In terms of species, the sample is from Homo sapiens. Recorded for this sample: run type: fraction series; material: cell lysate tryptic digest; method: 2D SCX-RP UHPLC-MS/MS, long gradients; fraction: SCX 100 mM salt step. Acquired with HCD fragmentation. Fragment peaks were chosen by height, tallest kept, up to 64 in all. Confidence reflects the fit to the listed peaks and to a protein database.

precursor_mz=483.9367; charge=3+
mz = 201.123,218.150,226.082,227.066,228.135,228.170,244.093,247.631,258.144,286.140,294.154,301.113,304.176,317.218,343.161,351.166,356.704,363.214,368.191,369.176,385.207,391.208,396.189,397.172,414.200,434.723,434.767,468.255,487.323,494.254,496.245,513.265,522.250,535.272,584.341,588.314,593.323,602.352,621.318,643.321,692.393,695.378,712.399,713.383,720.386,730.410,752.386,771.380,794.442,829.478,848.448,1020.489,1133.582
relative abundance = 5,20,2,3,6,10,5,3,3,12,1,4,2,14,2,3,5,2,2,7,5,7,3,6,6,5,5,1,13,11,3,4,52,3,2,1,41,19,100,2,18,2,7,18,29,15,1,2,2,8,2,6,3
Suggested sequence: RFSMVVQDGIVKA
Confidence: secure, 99%
Also possible: -
Modified residues: none; Calculated monoisotopic mass: 1448.7810 Da; Mass error: +5.0 ppm; Matched intensity: 88%; Precursor neutral mass: 1448.788 Da; Order not shown by the fragments: R1-F2, K12-A13
Matched peaks: 218.150: y2 | 317.218: y3 | 487.323: y5 | 602.352: y6 | 730.410: y7 | 829.478: y8 | 304.176: b2 | 391.208: b3 | 522.250: b4 | 621.318: b5 | 720.386: b6 | 848.448: b7 | 1020.489: b9 | 1133.582: b10 | 201.123: y2-NH3 | 584.341: y6-H2O | 712.399: y7-H2O | 713.383: y7-NH3 | 356.704: y7-H2O++ | 363.214: a3 | 494.254: a4 | 593.323: a5 | 692.393: a6 | 228.135: internal VQ | 228.170: internal VK | 244.093: internal QD | 286.140: internal DGI | 301.113: internal QDG | 343.161: internal VQD | 385.207: internal DGIV | 414.200: internal QDGI